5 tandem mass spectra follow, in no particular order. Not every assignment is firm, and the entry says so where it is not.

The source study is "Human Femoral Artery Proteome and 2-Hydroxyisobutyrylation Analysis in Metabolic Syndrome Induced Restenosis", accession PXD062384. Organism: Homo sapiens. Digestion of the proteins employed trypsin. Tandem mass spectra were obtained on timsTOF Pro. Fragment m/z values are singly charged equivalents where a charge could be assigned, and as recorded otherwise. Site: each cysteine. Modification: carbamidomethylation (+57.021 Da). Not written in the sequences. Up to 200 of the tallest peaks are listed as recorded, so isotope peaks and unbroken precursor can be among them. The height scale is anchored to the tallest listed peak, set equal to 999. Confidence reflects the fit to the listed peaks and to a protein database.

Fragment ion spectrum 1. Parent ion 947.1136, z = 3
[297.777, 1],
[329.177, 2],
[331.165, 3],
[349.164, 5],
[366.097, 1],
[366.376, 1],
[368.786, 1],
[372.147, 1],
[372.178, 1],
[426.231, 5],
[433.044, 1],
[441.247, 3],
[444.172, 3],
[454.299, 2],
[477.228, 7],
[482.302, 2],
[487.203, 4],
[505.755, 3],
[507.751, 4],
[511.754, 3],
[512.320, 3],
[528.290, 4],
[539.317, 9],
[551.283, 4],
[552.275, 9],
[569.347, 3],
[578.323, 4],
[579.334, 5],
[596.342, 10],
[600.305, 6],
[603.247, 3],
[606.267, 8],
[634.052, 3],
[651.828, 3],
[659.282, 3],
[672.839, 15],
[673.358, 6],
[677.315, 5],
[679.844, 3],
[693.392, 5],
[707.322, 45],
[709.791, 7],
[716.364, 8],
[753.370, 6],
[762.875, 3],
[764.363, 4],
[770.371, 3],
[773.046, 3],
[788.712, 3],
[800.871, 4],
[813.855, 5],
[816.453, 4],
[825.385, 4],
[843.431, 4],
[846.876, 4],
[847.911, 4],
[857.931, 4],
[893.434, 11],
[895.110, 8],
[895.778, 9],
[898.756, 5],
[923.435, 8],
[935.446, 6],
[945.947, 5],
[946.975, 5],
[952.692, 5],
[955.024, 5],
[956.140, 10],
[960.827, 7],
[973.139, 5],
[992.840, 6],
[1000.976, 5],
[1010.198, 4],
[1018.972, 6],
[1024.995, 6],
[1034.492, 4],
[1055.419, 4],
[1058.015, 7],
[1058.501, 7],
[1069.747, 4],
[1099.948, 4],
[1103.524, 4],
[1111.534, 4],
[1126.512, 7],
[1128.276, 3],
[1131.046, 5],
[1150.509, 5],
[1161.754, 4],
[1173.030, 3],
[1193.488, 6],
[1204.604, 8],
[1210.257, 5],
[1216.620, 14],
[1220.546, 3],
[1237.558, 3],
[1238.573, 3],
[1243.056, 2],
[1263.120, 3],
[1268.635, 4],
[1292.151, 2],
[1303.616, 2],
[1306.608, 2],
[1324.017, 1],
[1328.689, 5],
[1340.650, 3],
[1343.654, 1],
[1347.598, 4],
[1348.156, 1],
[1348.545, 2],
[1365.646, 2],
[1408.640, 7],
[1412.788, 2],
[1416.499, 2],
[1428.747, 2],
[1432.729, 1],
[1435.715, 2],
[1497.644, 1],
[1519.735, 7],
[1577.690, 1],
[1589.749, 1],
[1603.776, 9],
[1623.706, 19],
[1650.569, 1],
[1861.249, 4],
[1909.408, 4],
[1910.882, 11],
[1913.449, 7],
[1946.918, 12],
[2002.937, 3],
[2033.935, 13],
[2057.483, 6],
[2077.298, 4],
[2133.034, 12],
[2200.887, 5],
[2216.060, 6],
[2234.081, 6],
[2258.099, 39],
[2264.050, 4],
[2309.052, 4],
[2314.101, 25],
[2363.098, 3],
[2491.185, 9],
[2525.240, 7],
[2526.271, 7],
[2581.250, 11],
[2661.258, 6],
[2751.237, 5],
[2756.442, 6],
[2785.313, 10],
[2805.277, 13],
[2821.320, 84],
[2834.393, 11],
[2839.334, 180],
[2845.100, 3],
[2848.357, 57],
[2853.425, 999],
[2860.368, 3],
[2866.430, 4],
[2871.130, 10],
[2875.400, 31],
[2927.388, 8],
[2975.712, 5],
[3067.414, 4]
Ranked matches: none found

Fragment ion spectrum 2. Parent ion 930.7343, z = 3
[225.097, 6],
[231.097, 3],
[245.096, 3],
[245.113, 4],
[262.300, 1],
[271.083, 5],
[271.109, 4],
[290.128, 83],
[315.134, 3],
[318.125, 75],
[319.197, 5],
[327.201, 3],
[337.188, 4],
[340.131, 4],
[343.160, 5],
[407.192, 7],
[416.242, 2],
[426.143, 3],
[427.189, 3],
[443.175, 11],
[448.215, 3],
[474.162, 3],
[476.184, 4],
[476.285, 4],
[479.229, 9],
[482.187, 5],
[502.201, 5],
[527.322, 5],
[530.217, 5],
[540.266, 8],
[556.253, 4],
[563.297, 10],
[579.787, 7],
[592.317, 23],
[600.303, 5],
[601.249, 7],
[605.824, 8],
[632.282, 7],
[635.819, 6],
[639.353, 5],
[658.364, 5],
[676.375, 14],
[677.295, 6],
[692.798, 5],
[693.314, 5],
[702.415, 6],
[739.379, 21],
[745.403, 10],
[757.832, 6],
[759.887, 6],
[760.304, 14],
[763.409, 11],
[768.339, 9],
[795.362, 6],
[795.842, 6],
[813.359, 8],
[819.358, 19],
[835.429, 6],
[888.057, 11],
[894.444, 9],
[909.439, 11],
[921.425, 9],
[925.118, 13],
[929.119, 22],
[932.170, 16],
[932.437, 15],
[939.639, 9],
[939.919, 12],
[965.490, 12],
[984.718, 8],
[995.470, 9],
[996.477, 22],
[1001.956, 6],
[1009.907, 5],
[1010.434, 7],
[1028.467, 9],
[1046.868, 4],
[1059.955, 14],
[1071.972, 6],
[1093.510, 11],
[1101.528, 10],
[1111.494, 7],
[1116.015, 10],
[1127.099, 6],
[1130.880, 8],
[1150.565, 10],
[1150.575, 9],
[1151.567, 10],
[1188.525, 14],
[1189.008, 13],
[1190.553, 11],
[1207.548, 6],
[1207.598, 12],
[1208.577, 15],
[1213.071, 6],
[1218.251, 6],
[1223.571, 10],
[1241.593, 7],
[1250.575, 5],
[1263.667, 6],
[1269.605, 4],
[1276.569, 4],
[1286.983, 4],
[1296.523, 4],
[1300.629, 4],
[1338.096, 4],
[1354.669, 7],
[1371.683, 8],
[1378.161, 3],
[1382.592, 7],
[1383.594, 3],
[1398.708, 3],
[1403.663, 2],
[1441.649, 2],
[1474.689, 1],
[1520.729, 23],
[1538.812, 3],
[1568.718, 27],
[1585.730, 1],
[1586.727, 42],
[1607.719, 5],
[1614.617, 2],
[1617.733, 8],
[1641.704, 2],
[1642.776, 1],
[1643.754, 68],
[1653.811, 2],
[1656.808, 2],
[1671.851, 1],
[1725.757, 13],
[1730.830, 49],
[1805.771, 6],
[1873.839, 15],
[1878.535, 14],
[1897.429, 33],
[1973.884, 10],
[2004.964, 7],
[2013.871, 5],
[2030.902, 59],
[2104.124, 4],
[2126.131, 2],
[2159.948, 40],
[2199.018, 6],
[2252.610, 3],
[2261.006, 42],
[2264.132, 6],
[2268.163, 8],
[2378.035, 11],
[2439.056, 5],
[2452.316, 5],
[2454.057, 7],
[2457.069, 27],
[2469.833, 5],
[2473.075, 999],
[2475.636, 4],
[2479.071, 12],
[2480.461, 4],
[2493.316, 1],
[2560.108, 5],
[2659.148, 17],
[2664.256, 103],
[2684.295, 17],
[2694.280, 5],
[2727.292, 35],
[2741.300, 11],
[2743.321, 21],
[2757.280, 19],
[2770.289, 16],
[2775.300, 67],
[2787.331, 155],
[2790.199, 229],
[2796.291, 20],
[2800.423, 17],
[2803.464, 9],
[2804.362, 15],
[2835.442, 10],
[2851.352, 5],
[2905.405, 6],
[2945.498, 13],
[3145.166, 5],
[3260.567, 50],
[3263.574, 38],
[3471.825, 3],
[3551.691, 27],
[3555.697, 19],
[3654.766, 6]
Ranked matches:
1. MWPDTEGTFNVECLTTDHYTGGMK: 90%
Modifications: only the fixed ones | Molecular formula: C120H176N30O41S3 | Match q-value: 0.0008 | Source protein: Ceruloplasmin (CP, P00450) | Residues: 687-710 | Peptide ends: one end was not made by the enzyme
Peak identities: 1223.571 y11, 1725.757 y15, 1973.884 y17, 2030.902 y18, 2159.948 y19, 2261.006 y20, 1188.525 y21^2, 2473.075 y22, 2659.148 y23, 318.125 b2, 530.217 b4, 760.304 b6, 2013.871 y18-NH3, 1071.972 y19-NH3^2, 290.128 a2, 2790.199 p, 231.097 TE internal, 343.160 NVE internal, 443.175 PDTE internal, 601.249 PDTEGT internal

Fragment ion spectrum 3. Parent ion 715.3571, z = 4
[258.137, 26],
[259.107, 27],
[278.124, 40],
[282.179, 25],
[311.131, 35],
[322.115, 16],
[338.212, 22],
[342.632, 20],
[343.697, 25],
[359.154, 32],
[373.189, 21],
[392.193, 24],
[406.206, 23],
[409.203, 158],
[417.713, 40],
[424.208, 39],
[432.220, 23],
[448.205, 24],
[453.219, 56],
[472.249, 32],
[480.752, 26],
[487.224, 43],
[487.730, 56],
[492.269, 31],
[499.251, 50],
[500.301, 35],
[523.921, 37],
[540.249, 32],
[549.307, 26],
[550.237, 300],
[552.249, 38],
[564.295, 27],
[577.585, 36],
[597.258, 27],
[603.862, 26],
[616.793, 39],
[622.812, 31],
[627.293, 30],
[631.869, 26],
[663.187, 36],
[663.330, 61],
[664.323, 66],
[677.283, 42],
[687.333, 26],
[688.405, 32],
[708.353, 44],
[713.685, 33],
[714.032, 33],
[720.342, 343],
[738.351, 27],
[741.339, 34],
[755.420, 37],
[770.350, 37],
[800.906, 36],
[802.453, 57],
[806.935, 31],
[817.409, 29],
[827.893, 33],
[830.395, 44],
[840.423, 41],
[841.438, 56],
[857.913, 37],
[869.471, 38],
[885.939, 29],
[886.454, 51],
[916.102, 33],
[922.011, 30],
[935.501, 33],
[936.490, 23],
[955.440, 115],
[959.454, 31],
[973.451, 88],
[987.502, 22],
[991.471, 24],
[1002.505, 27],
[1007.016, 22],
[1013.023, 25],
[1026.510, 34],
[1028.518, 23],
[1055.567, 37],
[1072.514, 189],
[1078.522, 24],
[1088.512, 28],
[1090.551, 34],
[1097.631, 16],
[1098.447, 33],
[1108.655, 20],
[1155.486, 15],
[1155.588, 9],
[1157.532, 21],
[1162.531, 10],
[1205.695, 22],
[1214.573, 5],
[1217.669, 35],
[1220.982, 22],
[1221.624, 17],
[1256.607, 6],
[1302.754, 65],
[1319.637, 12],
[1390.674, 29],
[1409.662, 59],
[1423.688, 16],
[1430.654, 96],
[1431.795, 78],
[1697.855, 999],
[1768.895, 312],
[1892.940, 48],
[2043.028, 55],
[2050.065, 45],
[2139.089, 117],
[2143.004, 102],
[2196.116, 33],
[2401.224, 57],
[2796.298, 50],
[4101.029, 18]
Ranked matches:
1. (+26)-GGHSGQLGPSSVAPSFRPEDELEHLTK: 35%
Peak identities: 869.471 y7, 800.906 y13^2, 1697.855 y14, 1768.895 y15, 2139.089 y19, 713.685 y19^3, 2196.116 y20, 278.124 b3, 550.237 b6, 663.330 b7, 720.342 b8, 817.409 b9, 409.203 b9^2, 991.471 b11, 1090.551 b12, 840.423 y14-H2O^2, 1013.023 y18-NH3^2, 973.451 b11-H2O, 487.224 b11-H2O^2, 487.730 b11-NH3^2, 1072.514 b12-H2O, 664.323 b15-H2O^2, 738.351 b16-NH3^2

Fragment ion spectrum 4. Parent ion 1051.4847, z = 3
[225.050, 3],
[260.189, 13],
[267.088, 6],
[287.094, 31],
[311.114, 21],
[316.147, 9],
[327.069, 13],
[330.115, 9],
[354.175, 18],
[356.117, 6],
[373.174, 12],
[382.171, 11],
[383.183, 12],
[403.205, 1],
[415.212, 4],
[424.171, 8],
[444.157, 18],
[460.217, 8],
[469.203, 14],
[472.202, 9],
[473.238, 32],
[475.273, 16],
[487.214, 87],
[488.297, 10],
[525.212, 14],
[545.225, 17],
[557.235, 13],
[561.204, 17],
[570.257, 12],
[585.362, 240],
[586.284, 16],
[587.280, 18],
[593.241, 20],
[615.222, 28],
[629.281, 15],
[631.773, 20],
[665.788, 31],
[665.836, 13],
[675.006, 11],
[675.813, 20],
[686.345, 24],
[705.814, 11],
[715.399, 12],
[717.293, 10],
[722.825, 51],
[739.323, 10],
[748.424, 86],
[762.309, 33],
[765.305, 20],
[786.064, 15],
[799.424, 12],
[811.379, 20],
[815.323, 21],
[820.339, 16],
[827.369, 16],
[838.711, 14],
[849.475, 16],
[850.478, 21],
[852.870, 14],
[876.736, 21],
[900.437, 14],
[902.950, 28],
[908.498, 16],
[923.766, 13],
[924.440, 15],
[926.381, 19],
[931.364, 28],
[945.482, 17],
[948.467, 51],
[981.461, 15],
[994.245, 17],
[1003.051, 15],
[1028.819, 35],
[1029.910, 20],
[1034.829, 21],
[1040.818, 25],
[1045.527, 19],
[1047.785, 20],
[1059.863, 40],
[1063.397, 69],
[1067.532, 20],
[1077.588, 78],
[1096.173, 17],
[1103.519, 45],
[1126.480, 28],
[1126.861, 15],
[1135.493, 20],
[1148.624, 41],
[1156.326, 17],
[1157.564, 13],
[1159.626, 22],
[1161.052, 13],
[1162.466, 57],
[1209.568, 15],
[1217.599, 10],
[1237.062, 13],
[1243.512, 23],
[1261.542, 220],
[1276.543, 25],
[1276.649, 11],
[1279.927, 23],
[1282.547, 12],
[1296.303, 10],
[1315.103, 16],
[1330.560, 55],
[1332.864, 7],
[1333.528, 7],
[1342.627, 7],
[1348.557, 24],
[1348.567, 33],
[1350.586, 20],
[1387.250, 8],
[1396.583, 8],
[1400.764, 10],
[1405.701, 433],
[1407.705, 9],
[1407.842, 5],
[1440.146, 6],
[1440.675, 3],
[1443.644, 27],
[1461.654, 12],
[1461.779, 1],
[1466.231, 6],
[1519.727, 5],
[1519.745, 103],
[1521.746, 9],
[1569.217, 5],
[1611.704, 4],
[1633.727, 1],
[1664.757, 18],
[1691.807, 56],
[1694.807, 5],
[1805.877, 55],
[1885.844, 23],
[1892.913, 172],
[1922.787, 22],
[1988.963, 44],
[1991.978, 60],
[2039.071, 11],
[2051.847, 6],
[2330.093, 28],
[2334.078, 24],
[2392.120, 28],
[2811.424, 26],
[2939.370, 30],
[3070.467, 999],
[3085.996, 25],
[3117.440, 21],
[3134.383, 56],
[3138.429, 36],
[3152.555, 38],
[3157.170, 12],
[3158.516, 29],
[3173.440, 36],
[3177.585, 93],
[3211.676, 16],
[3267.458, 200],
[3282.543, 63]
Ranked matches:
1. ASGSGLCEGDEVVSIN(deam)GNPCADLTYPEVIK: 95%
Modifications: deamidation on N16 | Molecular formula: C132H210N34O51S2 | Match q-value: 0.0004 | Source protein: Synaptopodin-2 (SYNPO2, Q9UMS6) | Residues: 42-71
Peak identities: 585.362 y5, 748.424 y6, 849.475 y7, 1077.588 y9, 1148.624 y10, 1405.701 y12, 1519.745 y13, 1691.807 y15, 902.950 y16^2, 1045.527 y19^2, 473.238 b6, 762.309 b8, 1063.397 b11, 1162.466 b12, 1261.542 b13, 1348.567 b14, 1461.654 b15, 1633.727 b17, 1243.512 b13-H2O, 1330.560 b14-H2O, 1443.644 b15-H2O, 373.174 SIN(deam)G internal, 444.157 PCAD internal, 557.235 PCADL internal

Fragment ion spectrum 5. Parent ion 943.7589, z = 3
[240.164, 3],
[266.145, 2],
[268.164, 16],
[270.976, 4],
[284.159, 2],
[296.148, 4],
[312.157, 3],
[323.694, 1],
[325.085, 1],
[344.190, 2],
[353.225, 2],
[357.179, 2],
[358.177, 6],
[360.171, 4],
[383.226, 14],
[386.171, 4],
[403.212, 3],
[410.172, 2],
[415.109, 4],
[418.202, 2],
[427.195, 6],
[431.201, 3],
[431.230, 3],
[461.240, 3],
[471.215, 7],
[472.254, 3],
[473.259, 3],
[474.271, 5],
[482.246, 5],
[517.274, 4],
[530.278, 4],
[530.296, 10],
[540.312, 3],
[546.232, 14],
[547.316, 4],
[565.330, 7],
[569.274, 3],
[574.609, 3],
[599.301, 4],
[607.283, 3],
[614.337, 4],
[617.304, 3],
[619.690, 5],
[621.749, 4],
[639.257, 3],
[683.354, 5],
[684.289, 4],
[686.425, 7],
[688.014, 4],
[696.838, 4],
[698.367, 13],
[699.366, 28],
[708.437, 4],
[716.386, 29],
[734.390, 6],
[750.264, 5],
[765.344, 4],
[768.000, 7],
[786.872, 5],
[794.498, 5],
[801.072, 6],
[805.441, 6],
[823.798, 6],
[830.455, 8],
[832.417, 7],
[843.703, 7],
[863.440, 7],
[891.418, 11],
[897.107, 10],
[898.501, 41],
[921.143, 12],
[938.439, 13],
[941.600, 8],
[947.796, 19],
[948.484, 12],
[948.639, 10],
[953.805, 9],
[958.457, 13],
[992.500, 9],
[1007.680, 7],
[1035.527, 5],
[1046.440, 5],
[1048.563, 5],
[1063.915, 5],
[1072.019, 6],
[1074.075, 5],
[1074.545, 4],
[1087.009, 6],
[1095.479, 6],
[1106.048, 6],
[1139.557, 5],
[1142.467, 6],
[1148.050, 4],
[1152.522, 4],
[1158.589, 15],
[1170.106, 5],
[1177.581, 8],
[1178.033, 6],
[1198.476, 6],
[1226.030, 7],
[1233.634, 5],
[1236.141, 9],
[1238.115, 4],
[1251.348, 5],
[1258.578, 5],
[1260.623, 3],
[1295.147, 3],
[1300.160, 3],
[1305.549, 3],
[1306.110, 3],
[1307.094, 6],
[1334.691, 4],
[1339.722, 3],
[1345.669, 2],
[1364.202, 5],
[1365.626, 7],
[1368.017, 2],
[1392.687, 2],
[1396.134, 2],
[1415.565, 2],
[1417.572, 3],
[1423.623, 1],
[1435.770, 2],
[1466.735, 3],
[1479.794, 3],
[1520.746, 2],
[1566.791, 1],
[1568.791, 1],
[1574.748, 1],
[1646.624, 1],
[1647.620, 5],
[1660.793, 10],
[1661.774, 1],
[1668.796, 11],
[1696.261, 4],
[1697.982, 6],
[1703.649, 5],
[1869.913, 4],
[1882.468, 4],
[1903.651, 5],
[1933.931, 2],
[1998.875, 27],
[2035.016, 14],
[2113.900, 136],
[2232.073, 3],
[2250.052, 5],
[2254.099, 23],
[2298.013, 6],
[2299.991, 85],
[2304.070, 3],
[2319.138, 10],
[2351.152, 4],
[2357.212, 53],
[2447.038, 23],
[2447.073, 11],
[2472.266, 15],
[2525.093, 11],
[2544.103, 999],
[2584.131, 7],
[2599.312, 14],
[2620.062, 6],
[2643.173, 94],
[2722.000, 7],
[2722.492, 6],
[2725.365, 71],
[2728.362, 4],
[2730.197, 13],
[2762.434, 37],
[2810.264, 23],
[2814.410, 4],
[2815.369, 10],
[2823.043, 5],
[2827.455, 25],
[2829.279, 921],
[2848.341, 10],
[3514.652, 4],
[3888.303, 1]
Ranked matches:
1. VSVPFWN(deam)GCNEDEHCVPDLVLDAR: 85%
Modifications: deamidation on N7 | Molecular formula: C122H181N33O41S2 | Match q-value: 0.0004 | Source protein: Integrin alpha-11 (ITGA11, Q9UKX5) | Residues: 773-796
Peak identities: 474.271 y4, 686.425 y6, 898.501 y8, 891.418 y15^2, 1998.875 y17, 2113.900 y18, 2299.991 y19, 2447.038 y20, 2544.103 y21, 2643.173 y22, 2730.197 y23, 1365.626 y23^2, 383.226 b4, 530.296 b5, 716.386 b6, 2584.131 b22, 1520.746 y13-H2O, 268.164 b3-H2O, 698.367 b6-H2O, 1063.915 b18-NH3^2, 1226.030 b21-H2O^2, 2829.279 p, 312.157 VPD internal, 431.230 SVPF internal, 530.278 VPFW internal